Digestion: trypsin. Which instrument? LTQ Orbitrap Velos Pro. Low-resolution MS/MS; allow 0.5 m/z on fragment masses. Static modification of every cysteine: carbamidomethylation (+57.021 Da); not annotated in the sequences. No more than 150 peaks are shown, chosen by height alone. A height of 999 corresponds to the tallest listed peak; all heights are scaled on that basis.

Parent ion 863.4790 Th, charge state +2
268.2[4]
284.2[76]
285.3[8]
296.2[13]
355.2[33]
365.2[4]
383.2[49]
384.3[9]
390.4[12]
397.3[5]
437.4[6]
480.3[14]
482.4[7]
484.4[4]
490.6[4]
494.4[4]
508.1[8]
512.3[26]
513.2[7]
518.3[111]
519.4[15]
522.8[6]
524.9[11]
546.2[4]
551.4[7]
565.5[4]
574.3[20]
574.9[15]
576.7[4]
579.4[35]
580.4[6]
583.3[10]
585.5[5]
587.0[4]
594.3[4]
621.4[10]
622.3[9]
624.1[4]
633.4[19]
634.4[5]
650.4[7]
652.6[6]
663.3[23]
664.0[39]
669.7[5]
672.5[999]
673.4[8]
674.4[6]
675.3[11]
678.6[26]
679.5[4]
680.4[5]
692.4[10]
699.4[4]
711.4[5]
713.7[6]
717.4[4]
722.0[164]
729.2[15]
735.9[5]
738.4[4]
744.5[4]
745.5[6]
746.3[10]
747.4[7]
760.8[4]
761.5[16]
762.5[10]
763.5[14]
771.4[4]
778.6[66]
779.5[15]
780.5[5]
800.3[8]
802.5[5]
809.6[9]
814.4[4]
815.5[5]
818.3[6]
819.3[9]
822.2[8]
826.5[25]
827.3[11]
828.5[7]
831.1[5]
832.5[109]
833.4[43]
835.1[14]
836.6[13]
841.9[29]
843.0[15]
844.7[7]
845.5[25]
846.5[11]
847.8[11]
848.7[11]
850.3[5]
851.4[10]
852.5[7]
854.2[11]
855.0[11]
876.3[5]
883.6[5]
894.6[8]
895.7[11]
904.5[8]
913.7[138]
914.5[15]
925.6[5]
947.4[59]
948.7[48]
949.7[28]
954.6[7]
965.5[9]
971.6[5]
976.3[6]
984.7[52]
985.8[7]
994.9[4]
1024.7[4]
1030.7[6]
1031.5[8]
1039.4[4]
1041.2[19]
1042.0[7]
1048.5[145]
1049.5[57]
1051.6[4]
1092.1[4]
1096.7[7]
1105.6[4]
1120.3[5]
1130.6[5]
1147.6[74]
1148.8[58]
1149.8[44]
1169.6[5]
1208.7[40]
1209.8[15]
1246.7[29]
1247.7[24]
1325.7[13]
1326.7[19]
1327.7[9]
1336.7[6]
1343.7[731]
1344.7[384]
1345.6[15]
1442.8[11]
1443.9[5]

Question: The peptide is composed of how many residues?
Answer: The peptide is 16 residues long.

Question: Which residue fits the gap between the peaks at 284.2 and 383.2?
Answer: The residue mass of valine (V) is 99.1, which matches the gap of 99.0.

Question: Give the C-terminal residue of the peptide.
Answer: Arginine (R)

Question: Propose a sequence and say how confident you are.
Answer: GLLVPVVTDAQDKNTR (confidence 99%)

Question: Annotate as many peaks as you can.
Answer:
y4	518.3
y7	832.5
y8	947.4
y9	1048.5
y10	1147.6
y11	1246.7
y12	1343.7
y12^2+	672.5
y13^2+	722.0
y14^2+	778.6
b3	284.2
b4	383.2
b6	579.4
b7	678.6
b12	1208.7
a4	355.2
b4 13C	384.3
y4 13C	519.4
b6 13C	580.4
b7 13C	679.5
y7 13C	833.4
y9 13C	1049.5
b12 13C	1209.8
y11 13C	1247.7
y12 13C	1344.7

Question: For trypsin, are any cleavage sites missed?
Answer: Uncut after K13; total 1.

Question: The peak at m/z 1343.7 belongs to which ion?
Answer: The signal at m/z 1343.7 corresponds to y12, namely the last 12 residues (PVVTDAQDKNTR), charge 1+.

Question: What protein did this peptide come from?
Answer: Dihydrolipoyllysine-residue acyltransferase component of branched-chain alpha-ketoacid dehydrogenase complex (bkdC, O06159), residues 266 to 281.